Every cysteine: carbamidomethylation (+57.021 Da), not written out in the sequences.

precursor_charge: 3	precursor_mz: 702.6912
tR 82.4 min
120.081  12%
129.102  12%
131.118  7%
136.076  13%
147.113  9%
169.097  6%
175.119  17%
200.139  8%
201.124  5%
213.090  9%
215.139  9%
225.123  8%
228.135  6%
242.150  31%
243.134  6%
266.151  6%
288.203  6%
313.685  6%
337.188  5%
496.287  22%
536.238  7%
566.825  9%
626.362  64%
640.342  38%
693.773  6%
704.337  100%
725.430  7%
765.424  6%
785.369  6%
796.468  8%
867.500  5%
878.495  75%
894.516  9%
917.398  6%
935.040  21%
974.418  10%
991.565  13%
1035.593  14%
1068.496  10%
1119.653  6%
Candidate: AASGGSGSENVGPPAAAVPGPLSR (highly likely, 90%)
Modified residues: none
Elemental formula: C88H144N28O32
Precursor error: +0.8 ppm
Cleavages seen: 8 of 23
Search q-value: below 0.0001
Organism: Homo sapiens
Order not fixed by the main ion series: A1-V11, P14-A15, P19-S23
Assignments: 175.12 [y1] | 228.14 [y4-NH3²⁺] | 242.15 [int AAV] | 266.15 [int PPA] | 313.69 [y6²⁺] | 337.19 [int PPAA] | 566.83 [y12²⁺] | 626.36 [y6] | 725.43 [y7] | 796.47 [y8] | 867.50 [y9] | 917.40 [b11] | 974.42 [b12] | 1035.59 [y11]

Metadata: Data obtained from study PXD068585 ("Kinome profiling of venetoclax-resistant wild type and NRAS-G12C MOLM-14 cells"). The sample analysed here came from Homo sapiens. Experimental condition: strain: MOLM-14; material: cells; genotype: NRAS G12C; extract: multiplexed kinase inhibitor bead enrichment. Protease for the digest: trypsin. Precursors were fragmented using HCD; instrument: Q Exactive HF.